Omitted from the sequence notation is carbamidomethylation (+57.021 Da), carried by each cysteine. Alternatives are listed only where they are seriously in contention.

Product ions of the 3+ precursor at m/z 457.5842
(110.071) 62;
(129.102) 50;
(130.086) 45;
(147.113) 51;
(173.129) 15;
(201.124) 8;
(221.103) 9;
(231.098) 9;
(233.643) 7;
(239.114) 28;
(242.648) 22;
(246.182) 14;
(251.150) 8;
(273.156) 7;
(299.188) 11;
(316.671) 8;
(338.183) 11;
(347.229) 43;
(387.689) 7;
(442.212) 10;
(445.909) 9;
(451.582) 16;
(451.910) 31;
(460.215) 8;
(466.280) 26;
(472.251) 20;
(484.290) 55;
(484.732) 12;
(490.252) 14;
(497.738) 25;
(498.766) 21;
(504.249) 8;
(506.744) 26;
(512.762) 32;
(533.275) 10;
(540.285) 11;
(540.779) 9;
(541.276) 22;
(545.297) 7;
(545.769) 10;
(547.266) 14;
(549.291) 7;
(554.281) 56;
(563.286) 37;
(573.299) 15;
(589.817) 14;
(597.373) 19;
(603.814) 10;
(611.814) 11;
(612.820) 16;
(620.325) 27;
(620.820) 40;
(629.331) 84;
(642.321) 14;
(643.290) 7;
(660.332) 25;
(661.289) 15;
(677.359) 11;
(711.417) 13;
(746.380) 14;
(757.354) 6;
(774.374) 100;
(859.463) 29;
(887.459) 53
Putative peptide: ISRDTSNLHTVK - 0.99
Modified residues: none; Elemental formula: C57H99N19O20; Monoisotopic mass: 1369.7314 Da; Precursor mass error: -0.4 ppm; Backbone bonds with an ion: 10 of 11; Precursor neutral mass: 1369.731 Da; Stretches of unproven order: R3-D4
Assigned peaks: {"y(1)+": 147.11, "y(2)+": 246.18, "y(3)+": 347.23, "y(4)+": 484.29, "y(4)++": 242.65, "y(5)+": 597.37, "y(5)++": 299.19, "y(6)+": 711.42, "y(11)++": 629.33, "b(2)+": 201.12, "b(4)+": 472.25, "b(5)+": 573.30, "b(6)+": 660.33, "b(7)+": 774.37, "b(7)++": 387.69, "b(8)+": 887.46, "b(9)++": 512.76, "b(10)++": 563.29, "b(11)++": 612.82, "y(1)-H2O+": 129.10, "y(1)-NH3+": 130.09, "y(4)-H2O+": 466.28, "y(4)-H2O++": 233.64, "y(11)-H2O++": 620.33, "y(11)-NH3++": 620.82, "b(6)-H2O+": 642.32, "b(7)-NH3+": 757.35, "b(9)-NH3++": 504.25, "b(10)-H2O++": 554.28, "b(11)-H2O++": 603.81, "a(2)+": 173.13, "a(7)+": 746.38, "a(8)+": 859.46, "prec-H2O+++": 451.58, "prec-NH3+++": 451.91, "internal HT-H2O": 221.10, "internal HT": 239.11, "internal LH": 251.15, "internal HTV": 338.18, "internal SRDT": 460.22, "imm H": 110.07}

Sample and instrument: Conditions of this sample: run type: standard. Fragmentation technique: HCD. Origin: chemical peptide synthesis.